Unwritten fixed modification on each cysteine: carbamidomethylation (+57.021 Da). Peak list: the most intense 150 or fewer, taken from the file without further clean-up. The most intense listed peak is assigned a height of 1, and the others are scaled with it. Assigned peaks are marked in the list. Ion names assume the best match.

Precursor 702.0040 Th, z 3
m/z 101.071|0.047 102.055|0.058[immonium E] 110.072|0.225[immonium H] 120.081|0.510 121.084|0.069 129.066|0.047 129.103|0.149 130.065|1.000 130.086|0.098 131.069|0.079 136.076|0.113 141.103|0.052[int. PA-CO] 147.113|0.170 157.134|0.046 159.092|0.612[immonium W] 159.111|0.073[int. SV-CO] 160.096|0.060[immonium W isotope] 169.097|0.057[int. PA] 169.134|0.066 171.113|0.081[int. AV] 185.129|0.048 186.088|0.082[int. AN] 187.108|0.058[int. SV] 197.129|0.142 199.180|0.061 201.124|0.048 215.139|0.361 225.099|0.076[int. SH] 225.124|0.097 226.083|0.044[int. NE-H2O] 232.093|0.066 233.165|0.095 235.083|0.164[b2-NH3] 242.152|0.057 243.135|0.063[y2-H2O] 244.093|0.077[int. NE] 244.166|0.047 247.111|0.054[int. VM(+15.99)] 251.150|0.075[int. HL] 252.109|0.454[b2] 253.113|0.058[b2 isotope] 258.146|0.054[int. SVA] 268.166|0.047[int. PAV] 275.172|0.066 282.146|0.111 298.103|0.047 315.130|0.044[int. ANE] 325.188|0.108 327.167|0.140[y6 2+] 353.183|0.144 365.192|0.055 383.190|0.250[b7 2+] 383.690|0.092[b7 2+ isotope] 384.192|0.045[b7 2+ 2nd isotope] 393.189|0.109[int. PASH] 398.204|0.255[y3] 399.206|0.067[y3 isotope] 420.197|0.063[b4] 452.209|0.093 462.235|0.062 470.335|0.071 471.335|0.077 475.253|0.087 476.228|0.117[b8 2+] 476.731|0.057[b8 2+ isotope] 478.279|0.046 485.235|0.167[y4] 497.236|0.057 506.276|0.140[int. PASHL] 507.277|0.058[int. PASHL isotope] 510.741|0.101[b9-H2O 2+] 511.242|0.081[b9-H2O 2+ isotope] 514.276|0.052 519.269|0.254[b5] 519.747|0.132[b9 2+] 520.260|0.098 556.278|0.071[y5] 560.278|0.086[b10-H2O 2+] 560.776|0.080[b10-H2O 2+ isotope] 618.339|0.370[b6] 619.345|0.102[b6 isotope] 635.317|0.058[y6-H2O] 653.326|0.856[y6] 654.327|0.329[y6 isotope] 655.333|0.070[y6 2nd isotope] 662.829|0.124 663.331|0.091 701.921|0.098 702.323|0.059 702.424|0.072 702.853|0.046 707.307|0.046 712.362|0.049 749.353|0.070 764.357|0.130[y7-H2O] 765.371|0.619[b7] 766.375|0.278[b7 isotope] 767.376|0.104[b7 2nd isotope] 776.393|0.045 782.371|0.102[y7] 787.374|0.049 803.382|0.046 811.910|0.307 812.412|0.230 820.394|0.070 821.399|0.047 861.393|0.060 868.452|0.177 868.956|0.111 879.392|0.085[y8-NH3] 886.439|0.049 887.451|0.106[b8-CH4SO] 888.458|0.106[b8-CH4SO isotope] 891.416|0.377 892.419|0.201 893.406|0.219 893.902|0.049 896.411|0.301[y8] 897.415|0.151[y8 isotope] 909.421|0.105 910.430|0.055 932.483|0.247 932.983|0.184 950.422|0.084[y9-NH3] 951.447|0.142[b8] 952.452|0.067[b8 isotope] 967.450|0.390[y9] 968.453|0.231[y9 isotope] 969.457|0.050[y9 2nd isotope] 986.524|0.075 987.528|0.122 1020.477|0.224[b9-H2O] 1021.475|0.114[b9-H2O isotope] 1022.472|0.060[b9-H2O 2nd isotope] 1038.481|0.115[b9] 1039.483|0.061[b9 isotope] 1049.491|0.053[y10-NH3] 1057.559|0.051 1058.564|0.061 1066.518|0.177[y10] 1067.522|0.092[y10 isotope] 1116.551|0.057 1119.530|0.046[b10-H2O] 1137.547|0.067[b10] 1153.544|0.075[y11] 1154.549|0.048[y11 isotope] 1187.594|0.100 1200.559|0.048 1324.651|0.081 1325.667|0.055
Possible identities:
1. NHPAVVM(+15.99)WSVANEPASHLE (almost certain, 99%)
Chemical formula: C92H138N26O29S | Monoisotopic mass: 2102.9844 Da | Error: +2.8 ppm | Matched intensity: 56% | Backbone bonds with an ion: 14 of 18 | Species: Homo sapiens
Probable co-eluting peptide: EIGAIAQVHAENGDLIAEGAK [z=3] - 147.113 -> y1, 275.172 -> y3, 475.253 -> y5, 1116.551 -> y11, 1187.594 -> y12, 1324.651 -> y13

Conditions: The analysed material came from Homo sapiens. Experimental condition: method: Q Exactive, LC-MS/MS. Dissociation method: HCD.